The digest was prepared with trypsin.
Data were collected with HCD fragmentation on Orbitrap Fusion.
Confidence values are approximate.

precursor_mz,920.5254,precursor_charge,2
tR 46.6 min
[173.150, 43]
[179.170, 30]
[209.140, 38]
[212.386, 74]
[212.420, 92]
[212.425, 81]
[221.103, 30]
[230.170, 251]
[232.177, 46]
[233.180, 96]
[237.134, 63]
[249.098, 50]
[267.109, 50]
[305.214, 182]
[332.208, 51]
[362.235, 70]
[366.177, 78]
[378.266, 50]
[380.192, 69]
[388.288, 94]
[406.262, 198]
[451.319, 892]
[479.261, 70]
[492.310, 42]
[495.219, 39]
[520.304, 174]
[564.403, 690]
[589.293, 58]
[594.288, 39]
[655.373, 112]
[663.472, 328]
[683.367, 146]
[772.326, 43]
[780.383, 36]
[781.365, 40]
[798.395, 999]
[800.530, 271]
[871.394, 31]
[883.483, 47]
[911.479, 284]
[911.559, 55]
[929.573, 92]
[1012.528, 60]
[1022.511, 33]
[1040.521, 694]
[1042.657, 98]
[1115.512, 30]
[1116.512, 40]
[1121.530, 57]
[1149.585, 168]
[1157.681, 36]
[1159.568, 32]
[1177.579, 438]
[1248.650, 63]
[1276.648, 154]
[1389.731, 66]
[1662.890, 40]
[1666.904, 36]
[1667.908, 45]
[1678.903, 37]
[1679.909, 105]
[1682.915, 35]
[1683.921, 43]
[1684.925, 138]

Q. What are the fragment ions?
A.
y1 +K(+304.21) 451.319
y2 +I 564.403
y3 +V 663.472
y4 +H 800.530
y5 +E 929.573
y6 +I 1042.657
y7 +D 1157.681
b1 +(+304.21)-T 406.262
b2 +N 520.304
b3 +Y 683.367
b4 +D 798.395
b5 +I 911.479
b6 +E 1040.521
b7 +H 1177.579
b7^2 589.293
b8 +V 1276.648
b9 +I 1389.731
y5-18 911.559
b4-18 780.383
b4-17 781.365
b6-18 1022.511
b7-18 1159.568
a1 378.266
a2 492.310
a3 655.373
a5 883.483
a6 1012.528
a7 1149.585
a8 1248.650
internal-HV-28 209.140
internal-HV 237.134
internal-EH-18 249.098
internal-EH 267.109
internal-EHV 366.177
internal-IEH 380.192
internal-IEHV 479.261
internal-DIEH 495.219
whole tag 305.214

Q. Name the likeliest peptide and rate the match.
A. (+304.21)-TNYDIEHVIK(+304.21) (confidence 99%)

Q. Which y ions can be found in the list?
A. y1, y2, y3, y4, y5, y6 and y7.

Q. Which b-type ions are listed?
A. b1, b2, b3, b4, b5, b6, b7, b8 and b9.